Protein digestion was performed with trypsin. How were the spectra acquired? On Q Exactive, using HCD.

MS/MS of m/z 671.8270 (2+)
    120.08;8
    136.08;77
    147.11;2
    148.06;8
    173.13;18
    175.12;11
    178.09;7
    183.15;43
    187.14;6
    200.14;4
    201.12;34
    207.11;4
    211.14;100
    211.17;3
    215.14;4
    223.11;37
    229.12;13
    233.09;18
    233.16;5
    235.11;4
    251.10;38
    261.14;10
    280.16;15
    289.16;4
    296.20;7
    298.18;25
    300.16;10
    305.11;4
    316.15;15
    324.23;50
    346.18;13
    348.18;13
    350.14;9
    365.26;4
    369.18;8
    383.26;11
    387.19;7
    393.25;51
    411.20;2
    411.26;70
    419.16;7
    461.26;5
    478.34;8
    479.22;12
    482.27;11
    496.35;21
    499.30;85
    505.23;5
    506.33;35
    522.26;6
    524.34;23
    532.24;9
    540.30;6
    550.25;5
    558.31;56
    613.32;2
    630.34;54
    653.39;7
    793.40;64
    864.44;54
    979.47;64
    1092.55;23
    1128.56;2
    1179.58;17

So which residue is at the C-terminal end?
Arginine (R).

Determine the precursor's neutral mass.
1341.639 Da, which is the difference m/z − 1.00728 multiplied by 2.

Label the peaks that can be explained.
imm(Y) = 136.08, int(SL-CO) = 173.13, y1 = 175.12, int(PL-CO) = 183.15, int(SL) = 201.12, int(AY-CO) = 207.11, int(PL) = 211.14, a2 = 223.11, int(LD) = 229.12, b2-H2O = 233.09, int(AY) = 235.11, b2 = 251.10, y2 = 289.16, int(LDA) = 300.16, int(SLD) = 316.15, b3-H2O = 346.18, int(DAY) = 350.14, int(SLDA) = 387.19, b4 = 479.22, y4-NH3 = 482.27, y4 = 499.30, a5 = 522.26, b5-H2O = 532.24, b5 = 550.25, y5-NH3 = 613.32, y5 = 630.34, y6 = 793.40, y7 = 864.44, y8 = 979.47, y9 = 1092.55, y10 = 1179.58

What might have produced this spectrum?
YSLDAYMPLNR
P(correct): 0.99

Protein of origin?
Proteasome subunit alpha type (PSYICH_LOCUS2508, A0A9P0G5Y6), residues 97 to 107.

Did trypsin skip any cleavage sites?
There are none.